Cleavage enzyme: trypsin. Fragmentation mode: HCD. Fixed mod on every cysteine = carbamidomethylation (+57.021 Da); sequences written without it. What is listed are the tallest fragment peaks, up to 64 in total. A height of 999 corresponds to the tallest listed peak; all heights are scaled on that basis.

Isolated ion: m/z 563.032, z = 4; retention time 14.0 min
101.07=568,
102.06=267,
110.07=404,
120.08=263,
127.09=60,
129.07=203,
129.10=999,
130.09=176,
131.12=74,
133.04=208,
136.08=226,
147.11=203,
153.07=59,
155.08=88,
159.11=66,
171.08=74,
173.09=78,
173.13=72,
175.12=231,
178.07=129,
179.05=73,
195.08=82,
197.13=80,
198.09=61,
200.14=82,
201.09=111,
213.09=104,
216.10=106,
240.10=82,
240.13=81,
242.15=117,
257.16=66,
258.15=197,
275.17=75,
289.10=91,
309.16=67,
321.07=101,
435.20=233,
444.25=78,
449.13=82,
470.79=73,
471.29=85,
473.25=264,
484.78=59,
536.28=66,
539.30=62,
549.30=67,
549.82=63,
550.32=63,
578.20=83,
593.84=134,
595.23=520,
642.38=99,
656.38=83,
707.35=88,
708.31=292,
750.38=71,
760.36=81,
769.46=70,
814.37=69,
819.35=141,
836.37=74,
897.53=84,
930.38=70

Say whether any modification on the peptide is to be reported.
No modification to report.

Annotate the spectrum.
147.11 y1 +K
275.17 y2 +Q
435.20 y3 +C
595.23 y4 +C
708.31 y5 +L
836.37 y6 +Q
200.14 b2 +AK
769.46 b7
257.16 b7+++
897.53 b8 +Q
484.78 b9++ +A
549.30 b10++ +E
129.10 y1-H2O
130.09 y1-NH3
258.15 y2-NH3
578.20 y4-NH3
819.35 y6-NH3
539.30 b5-H2O
449.13 int(CCQ)
101.07 Imm-Q
102.06 Imm-E
133.04 Imm-C(cam)

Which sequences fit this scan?
AKNKDVLQAETSQQLCCQK, firm, 99%

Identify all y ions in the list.
y1, y2, y3, y4, y5 and y6.

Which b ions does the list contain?
b2, b7, b8, b9 and b10.